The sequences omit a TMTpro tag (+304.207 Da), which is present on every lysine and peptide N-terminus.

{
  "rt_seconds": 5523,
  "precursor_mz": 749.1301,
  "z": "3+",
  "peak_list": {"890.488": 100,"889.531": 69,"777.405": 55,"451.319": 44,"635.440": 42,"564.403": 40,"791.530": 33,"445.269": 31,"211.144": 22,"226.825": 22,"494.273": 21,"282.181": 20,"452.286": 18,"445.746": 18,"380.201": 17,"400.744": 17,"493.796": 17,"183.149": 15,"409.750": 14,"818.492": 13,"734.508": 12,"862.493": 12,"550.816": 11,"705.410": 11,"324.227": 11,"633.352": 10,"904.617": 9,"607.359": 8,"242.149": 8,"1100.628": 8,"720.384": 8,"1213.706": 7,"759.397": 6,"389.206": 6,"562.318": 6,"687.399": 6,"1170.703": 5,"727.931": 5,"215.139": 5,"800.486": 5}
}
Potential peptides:
1. ADAASGLPLLQLGVALK (very strong)
Modified residues: only the fixed ones | Chemical formula: C90[13C]14H179N21[15N]4O28 | Calculated mass: 2244.3702 Da | Precursor mass error: -0.8 ppm | Bond coverage: 13 of 16 | Measured neutral mass: 2244.368 Da
Marked peaks: 890.488 (b7); 777.405 (b6); 451.319 (y1); 635.440 (y3); 564.403 (y2); 791.530 (y5); 211.144 (internal LP); 452.286 (internal PLLQ); 183.149 (internal LP-CO); 734.508 (y4); 862.493 (a7); 324.227 (internal LPL); 633.352 (b4); 904.617 (y6); 242.149 (internal LQ); 1100.628 (b9); 720.384 (b5); 1213.706 (b10); 759.397 (b6-H2O); 562.318 (b3)

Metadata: The peptides come from proteins digested with trypsin. These spectra were measured on Orbitrap Fusion Lumos.